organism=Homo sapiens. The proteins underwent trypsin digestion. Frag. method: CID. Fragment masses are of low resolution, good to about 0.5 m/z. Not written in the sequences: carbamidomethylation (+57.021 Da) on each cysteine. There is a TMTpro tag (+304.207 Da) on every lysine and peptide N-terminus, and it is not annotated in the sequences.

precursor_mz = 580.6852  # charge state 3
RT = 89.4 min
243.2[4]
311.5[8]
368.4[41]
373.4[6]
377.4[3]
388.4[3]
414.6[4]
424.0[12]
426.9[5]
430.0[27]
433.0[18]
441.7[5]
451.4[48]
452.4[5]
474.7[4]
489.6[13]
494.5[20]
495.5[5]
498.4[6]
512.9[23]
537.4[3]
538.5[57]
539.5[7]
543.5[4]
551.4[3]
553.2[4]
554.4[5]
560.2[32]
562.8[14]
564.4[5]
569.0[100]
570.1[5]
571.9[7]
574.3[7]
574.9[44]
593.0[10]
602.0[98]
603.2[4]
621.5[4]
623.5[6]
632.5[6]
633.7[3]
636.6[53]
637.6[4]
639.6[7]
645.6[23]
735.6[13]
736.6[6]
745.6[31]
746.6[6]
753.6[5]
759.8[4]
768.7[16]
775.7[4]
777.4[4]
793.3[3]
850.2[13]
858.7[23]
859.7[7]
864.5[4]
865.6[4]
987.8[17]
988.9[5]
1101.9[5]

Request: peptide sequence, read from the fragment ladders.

The precursor, m/z 580.6852 with charge state 3+, has neutral mass 1739.034 Da.

From the C-terminus, the y series, with water plus one proton (19.018) as its origin:
y1 451.4: +432.4 = K(+304.21)
y2 538.5: +87.1 = S
y3 639.6: +101.1 = T
y4 753.6: +114.0 = N
From the last y ion up to MH+: 986.4 = residues not identified by this step

Stepping through the b ions from the N-terminus, beginning from a proton (1.007):
b? 632.5: +631.5 = residues not identified by this step
b? 745.6: +113.1 = L/I
b? 858.7: +113.1 = L/I
b? 987.8: +129.1 = E
b? 1101.9: +114.1 = N
(MH+ - H2O) less the final b ion: 620.1 = residues not identified by this step

Together the steps give <gap 631.5>LLENTSK, with each open stretch written as its mass. Each L may be isoleucine.

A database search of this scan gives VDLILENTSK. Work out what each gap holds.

631.5 = [+304.2071]-VDL (calculated 631.387)
Peptide mass: 1739.033 Da (calculated).

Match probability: 0.99
Labelled peaks: y4^2 = 377.4; b5^2 = 430.0; y5-18^2 = 433.0; y1 = 451.4; y1 M+1 = 452.4; y6-18^2 = 489.6; b6^2 = 494.5; y6^2 = 498.4; y2 = 538.5; y2 M+1 = 539.5; b7^2 = 551.4; p-18^3 = 574.9; b8-18^2 = 593.0; b8^2 = 602.0; y3-18 = 621.5; b3 = 632.5; b9-18^2 = 636.6; y3 = 639.6; b9^2 = 645.6; y4-18 = 735.6; b4 = 745.6; b4 M+1 = 746.6; y4 = 753.6; b5 = 858.7; b5 M+1 = 859.7; y5-17 = 865.6; b6 = 987.8; b6 M+1 = 988.9; b7 = 1101.9